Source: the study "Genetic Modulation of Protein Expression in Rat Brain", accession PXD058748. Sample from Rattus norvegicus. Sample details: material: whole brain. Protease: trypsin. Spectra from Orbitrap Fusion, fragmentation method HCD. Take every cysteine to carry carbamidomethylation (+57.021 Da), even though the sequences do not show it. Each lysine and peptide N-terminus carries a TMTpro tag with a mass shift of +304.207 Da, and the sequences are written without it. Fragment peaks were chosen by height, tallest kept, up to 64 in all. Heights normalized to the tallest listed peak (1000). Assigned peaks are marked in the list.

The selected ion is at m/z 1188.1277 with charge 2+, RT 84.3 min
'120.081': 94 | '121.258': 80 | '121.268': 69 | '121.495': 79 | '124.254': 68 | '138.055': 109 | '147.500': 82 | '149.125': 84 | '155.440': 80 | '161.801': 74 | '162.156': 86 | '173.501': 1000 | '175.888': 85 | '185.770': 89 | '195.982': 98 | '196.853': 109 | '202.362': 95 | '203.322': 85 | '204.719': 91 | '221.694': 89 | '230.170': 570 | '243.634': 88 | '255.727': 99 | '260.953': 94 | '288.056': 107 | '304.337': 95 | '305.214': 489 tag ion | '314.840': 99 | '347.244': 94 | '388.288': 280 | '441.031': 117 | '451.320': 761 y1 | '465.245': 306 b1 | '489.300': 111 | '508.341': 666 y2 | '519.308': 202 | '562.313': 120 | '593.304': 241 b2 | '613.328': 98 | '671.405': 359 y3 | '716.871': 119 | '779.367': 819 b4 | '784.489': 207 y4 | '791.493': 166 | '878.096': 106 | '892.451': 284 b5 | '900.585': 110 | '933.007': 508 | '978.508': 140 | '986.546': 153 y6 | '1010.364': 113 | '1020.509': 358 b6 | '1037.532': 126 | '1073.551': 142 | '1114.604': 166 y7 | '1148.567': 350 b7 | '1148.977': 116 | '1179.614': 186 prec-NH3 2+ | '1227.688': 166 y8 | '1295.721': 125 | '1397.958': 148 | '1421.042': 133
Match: CQADLQQLQSDLYGK (high)
PTMs: only the fixed ones
Formula: C90[13C]14H169N23[15N]4O33S
Explained intensity: 45%
Backbone bonds with an ion: 12 of 14
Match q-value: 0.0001
From protein: Early endosome antigen 1 (Eea1, A0A8I6AIN6)
Residues: 1171-1185
Residues whose order the peaks leave open: A3-D4, S10-D11